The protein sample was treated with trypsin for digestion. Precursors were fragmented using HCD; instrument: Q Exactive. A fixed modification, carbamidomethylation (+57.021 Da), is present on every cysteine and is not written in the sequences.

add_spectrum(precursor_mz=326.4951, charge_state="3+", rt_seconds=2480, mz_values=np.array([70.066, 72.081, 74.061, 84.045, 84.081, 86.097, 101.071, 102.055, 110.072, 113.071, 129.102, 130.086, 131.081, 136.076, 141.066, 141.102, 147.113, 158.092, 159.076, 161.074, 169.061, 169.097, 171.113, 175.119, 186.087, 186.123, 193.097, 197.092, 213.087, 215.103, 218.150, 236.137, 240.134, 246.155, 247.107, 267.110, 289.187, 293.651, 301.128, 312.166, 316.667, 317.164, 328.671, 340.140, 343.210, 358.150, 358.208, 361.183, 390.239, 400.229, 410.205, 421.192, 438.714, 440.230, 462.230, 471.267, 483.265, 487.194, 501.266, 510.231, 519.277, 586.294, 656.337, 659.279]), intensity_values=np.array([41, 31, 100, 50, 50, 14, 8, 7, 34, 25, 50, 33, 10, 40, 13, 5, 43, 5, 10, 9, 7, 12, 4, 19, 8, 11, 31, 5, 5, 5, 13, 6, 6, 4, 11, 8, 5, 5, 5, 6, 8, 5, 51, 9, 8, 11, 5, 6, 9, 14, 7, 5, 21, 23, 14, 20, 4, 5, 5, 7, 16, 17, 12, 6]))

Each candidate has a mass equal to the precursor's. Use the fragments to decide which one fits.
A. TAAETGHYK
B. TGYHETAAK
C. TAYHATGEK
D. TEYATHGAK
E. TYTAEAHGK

Candidate B. Matching b and y ions: 3 for A, 11 for B, 3 for C, 4 for D and 3 for E.

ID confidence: 0.99
Labelled peaks: 74.061 is y1++; 84.045 is imm(E-H2O); 84.081 is imm(K-NH3); 102.055 is imm(E); 110.072 is imm(H); 129.102 is y1-H2O+; 130.086 is y1-NH3+; 131.081 is a2+; 136.076 is imm(Y); 141.066 is b2-H2O+; 147.113 is y1+; 159.076 is b2+; 218.150 is y2+; 267.110 is internal HE; 289.187 is y3+; 301.128 is internal YH; 328.671 is y6++; 358.150 is internal GYH; 390.239 is y4+; 410.205 is y7++; 438.714 is y8++; 487.194 is internal GYHE; 501.266 is y5-H2O+; 519.277 is y5+; 656.337 is y6+